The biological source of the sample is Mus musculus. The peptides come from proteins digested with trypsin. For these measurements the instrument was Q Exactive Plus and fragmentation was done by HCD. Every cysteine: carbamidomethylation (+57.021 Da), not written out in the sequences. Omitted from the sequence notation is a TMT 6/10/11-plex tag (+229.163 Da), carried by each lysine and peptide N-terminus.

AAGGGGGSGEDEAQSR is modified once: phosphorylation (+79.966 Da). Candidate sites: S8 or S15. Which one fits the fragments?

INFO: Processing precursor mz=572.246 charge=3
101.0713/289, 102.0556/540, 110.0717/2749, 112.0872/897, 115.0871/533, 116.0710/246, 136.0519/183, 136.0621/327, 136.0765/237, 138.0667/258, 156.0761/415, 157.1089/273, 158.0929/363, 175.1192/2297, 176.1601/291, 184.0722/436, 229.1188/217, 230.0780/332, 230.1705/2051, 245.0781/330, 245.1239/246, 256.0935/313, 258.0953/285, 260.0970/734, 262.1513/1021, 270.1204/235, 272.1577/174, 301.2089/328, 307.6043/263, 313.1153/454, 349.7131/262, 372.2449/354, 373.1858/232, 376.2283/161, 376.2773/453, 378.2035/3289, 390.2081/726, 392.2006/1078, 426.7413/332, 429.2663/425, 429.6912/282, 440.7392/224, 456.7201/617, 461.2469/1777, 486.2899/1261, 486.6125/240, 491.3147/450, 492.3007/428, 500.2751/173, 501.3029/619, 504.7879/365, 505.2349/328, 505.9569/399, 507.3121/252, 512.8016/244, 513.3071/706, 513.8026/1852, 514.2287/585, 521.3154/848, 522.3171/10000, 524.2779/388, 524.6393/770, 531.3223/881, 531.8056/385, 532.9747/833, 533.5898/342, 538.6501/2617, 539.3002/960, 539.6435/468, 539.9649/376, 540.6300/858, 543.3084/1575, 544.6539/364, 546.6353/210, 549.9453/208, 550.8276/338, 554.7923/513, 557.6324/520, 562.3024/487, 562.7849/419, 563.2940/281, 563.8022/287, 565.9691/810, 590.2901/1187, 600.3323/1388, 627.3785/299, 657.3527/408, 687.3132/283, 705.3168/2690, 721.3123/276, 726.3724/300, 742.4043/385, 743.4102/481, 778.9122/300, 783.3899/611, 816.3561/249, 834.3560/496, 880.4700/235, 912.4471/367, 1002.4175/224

The ions y4 at 461.2469, y5 at 590.2901 and y6 at 705.3168 fit S8 and not S15. The site turns out to be S8: AAGGGGGS[Phospho]GEDEAQSR.

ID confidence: 99%
Fragment annotation: 101.0713 [imm. Q], 102.0556 [imm. E], 112.0872 [imm. R-NH3], 157.1089 [y1-H2O], 158.0929 [y1-NH3], 175.1192 [y1], 230.1705 [whole tag], 245.1239 [y2-NH3], 262.1513 [y2], 301.2089 [b1], 372.2449 [b2], 373.1858 [y3-NH3], 390.2081 [y3], 429.2663 [b3], 461.2469 [y4], 486.2899 [b4], 543.3084 [b5], 590.2901 [y5], 600.3323 [b6], 657.3527 [b7], 687.3132 [y6-H2O], 705.3168 [y6], 726.3724 [b8-H3PO4], 783.3899 [b9-H3PO4], 816.3561 [y7-H2O], 834.3560 [y7], 912.4471 [b10-H3PO4]